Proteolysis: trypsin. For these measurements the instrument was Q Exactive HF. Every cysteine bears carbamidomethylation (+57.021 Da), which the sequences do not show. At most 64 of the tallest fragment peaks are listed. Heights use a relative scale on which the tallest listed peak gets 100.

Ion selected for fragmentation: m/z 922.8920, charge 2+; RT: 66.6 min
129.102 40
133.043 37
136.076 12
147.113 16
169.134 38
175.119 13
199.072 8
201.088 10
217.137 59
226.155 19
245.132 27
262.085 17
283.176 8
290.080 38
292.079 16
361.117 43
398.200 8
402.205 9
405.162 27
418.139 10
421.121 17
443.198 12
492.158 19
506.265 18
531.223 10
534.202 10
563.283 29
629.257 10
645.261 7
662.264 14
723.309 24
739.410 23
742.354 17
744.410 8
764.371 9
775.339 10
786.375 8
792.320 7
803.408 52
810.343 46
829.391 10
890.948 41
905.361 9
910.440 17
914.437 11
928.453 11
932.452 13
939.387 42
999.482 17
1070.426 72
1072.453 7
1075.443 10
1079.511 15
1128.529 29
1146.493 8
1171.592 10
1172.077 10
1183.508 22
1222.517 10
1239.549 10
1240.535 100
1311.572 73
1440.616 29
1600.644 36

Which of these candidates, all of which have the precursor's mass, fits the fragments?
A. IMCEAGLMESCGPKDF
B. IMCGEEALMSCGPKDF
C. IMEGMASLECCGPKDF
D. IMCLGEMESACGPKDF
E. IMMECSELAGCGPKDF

A
b and y ion matches: 16 for A, 8 for B, 5 for C, 7 for D and 5 for E.

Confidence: 0.99
Identified fragments: 1240.535 -> y11 | 1311.572 -> y12 | 1070.426 -> y9 | 217.137 -> a2 | 810.343 -> y7 | 361.117 -> int CEA | 939.387 -> y8 | 290.080 -> int CE | 133.043 -> imm C(cam) | 1600.644 -> y14 | 563.283 -> y5 | 1440.616 -> y13 | 245.132 -> b2 | 405.162 -> b3 | 723.309 -> y6 | 1183.508 -> y10 | 226.155 -> int PK | 492.158 -> int MCEA | 506.265 -> y4 | 262.085 -> int CE-28 | 421.121 -> int MCE | 292.079 -> int MC | 662.264 -> b6 | 201.088 -> int EA | 775.339 -> b7 | 534.202 -> b4 | 1222.517 -> y11-18 | 418.139 -> int CEAG | 283.176 -> int GPK | 398.200 -> int GPKD
Further peaks fit a co-eluting peptide: AYHEQLSVAEITNACFEPANQM[Oxidation]VK, charge 3, m/z 922.77; its peaks: 147.113 -> y1 | 742.354 -> b6 | 803.408 -> y7 | 928.453 -> b8 | 932.452 -> y8 | 1128.529 -> b10 | 1239.549 -> y10